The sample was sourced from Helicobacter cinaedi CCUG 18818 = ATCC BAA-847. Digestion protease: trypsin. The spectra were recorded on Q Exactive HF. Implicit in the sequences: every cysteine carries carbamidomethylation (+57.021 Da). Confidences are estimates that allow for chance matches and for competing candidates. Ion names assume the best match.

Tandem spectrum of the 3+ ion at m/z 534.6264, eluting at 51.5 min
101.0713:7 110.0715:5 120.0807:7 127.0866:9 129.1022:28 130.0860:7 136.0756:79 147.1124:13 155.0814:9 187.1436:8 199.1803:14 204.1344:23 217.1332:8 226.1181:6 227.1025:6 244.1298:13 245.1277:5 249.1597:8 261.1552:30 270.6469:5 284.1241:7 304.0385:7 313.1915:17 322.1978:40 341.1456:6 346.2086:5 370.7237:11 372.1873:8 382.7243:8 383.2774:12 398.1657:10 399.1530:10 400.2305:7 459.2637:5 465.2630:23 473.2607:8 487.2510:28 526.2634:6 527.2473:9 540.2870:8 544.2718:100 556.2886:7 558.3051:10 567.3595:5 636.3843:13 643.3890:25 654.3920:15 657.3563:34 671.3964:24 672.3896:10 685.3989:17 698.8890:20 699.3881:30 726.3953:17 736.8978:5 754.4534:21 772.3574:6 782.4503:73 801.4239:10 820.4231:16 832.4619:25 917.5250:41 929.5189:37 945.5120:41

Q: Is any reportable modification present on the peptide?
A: No reportable modification.

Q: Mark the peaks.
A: [(147.1124, "y1"), (261.1552, "y2"), (487.2510, "y4"), (244.1298, "y4^2+"), (544.2718, "y5"), (657.3563, "y6"), (820.4231, "y7"), (383.2774, "b3"), (567.3595, "b5"), (654.3920, "b6"), (782.4503, "b7"), (945.5120, "b8"), (473.2607, "b8^2+"), (129.1022, "y1-18"), (130.0860, "y1-17"), (372.1873, "y3-18"), (526.2634, "y5-18"), (527.2473, "y5-17"), (636.3843, "b6-18"), (382.7243, "b7-18^2+"), (199.1803, "a2"), (754.4534, "a7"), (917.5250, "a8"), (127.0866, "int(GP-28)"), (155.0814, "int(GP)"), (227.1025, "int(PE)"), (284.1241, "int(GPE)"), (341.1456, "int(PEN)"), (398.1657, "int(GPEN)"), (101.0713, "immonium Q"), (136.0756, "immonium Y")]

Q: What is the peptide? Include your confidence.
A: LIRPSSQYIGPENK, probability 99%

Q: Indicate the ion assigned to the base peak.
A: The signal at m/z 544.2718 is annotated y5: the last 5 residues (GPENK), charge 1+.